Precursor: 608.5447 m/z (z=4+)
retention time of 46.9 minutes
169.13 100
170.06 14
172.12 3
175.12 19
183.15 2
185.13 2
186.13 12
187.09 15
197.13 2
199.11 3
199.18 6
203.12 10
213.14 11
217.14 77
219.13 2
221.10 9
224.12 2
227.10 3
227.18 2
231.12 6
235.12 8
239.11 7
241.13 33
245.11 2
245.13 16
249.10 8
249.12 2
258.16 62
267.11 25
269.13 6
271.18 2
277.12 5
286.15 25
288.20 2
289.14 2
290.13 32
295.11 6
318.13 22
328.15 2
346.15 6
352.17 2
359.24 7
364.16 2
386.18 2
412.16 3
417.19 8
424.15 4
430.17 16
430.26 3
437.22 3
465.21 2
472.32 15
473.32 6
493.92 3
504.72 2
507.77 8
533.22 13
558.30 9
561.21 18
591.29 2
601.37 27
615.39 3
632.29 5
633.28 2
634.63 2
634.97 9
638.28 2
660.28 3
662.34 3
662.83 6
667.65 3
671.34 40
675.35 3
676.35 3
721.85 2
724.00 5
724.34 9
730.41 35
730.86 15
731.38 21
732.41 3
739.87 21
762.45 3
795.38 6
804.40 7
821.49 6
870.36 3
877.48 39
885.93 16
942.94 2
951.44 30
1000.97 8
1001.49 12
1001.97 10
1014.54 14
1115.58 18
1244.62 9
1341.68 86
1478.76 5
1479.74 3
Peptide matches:
#1 IMWVMYEHPETHFEELALR (confidence 99%)
PTMs: none
Molecular formula: C112H163N27O30S2
Precursor mass error: -0.1 ppm
Explained intensity: 70%
Neutral mass: 2430.150 Da
Ion assignments:
y1	175.12
y2	288.20
y3	359.24
y4	472.32
y5	601.37
y6	730.41
y7	877.48
y8	1014.54
y8 2+	507.77
y9	1115.58
y9 2+	558.30
y10	1244.62
y11	1341.68
y11 2+	671.34
y12 2+	739.87
y13 2+	804.40
y14 2+	885.93
y15 2+	951.44
y15 3+	634.63
y16 2+	1000.97
y16 3+	667.65
b2	245.13
y2-NH3	271.18
y11-H2O 2+	662.34
y11-NH3 2+	662.83
y12-H2O 2+	730.86
y13-H2O 2+	795.38
y15-NH3 2+	942.94
a2	217.14
int. LA	185.13
int. PE-CO	199.11
int. VM-CO	203.12
int. TH-H2O	221.10
int. PE	227.10
int. VM	231.12
int. HP	235.12
int. TH	239.11
int. EH-H2O	249.10
int. FE-CO	249.12
int. WV-CO	258.16
int. EH	267.11
int. FE	277.12
int. WV	286.15
int. MW-CO	290.13
int. MY	295.11
int. MW	318.13
int. PET	328.15
int. EHP-H2O	346.15
int. EHP	364.16
int. THF	386.18
int. YEH-H2O	412.16
int. MWV	417.19
int. MYE	424.15
int. YEH	430.17
int. HPET	465.21
int. MYEH	561.21

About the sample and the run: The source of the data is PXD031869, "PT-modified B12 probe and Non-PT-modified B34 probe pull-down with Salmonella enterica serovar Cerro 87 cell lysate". The sample was prepared from Salmonella enterica subsp. enterica serovar Cerro. Sample details: strain: Cerro 87; material: cell lysate pull-down; medium: LB; treatment: PT-modified DNA probe B12 pull-down. The protein sample was treated with trypsin for digestion. Acquired on Q Exactive.